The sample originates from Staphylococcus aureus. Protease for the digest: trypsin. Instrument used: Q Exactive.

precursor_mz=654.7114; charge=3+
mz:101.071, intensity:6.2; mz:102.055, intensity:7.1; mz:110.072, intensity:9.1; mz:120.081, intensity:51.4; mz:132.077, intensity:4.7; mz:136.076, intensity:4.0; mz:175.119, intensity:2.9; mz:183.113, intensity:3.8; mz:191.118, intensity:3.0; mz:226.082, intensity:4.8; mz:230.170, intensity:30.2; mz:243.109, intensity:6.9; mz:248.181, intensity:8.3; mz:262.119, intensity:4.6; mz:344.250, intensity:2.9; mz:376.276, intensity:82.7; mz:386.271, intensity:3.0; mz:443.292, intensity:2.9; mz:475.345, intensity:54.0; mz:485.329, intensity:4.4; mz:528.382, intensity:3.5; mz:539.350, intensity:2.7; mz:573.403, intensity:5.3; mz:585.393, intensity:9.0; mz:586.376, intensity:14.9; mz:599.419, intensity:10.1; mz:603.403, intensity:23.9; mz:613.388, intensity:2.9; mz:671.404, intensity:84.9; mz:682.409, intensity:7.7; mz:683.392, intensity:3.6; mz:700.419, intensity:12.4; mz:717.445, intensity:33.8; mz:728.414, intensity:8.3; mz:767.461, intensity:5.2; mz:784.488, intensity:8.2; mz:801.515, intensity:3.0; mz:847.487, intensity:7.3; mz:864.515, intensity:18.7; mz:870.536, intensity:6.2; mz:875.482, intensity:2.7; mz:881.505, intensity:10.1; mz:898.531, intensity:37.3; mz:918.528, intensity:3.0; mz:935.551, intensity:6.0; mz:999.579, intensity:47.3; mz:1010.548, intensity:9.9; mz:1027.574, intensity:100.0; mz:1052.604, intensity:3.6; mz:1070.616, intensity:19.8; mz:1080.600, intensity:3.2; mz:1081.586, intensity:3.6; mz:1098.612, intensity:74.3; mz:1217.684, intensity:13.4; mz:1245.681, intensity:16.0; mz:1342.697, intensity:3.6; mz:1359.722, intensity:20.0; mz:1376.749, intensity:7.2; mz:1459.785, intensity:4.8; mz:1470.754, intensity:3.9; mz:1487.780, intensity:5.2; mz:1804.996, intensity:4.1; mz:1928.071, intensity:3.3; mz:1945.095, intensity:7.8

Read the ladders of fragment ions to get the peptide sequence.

The precursor m/z of 654.7114 at charge 3+ translates to a neutral mass of 1961.112 Da.

y ladder, starting at 19.018 for water plus a proton, read from the C-terminus:
y1 376.276: +357.258 = K(+229.16)
y2 475.345: +99.069 = V
y3 603.403: +128.058 = Q
y4 717.445: +114.042 = N
y5 864.515: +147.070 = F
y6 935.551: +71.036 = A
From the end of the y ladder to the whole peptide (MH+): 1026.57 = a gap that this step does not resolve

Series: b; read from: N-terminus; start: a proton (1.007):
b1 386.271: +385.264 = R with the terminal +229.16
b2 443.292: +57.021 = G
b4 671.404: +228.112 = a gap (could be D + L/I, or E + V, or M + P, in either order)
b5 784.488: +113.084 = L/I
b6 898.531: +114.043 = N
b7 1027.574: +129.043 = E
b8 1098.612: +71.038 = A
b9 1245.681: +147.069 = F
b10 1359.722: +114.041 = N
b11 1487.780: +128.058 = Q
Subtract the last b ion from the whole peptide (MH+, less water): 456.33 = a gap (could be K(+229.16) + V, in either order)

Sequence with mass gaps: [+229.1629]-RG[228.112]LNEAFNQVK[+229.1629]. Read L as L or I.

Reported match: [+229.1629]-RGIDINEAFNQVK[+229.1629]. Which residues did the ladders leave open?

ID weighs 228.111, for the gap of 228.112.
The peptide's calculated mass is 1961.110 Da.

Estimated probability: 0.99
Assignments: 101.071 imm. Q, 102.055 imm. E, 120.081 imm. F, 230.170 intact tag, 243.109 internal NQ, 262.119 internal FN, 376.276 y1, 386.271 b1, 443.292 b2, 475.345 y2, 528.382 a3, 539.350 b3-17, 585.393 y3-18, 586.376 y3-17, 603.403 y3, 671.404 b4, 700.419 y4-17, 717.445 y4, 767.461 b5-17, 784.488 b5, 847.487 y5-17, 864.515 y5, 870.536 a6, 881.505 b6-17, 898.531 b6, 918.528 y6-17, 935.551 y6, 999.579 a7, 1010.548 b7-17, 1027.574 b7, 1070.616 a8, 1080.600 b8-18, 1081.586 b8-17, 1098.612 b8, 1217.684 a9, 1245.681 b9, 1342.697 b10-17, 1359.722 b10, 1459.785 a11, 1470.754 b11-17, 1487.780 b11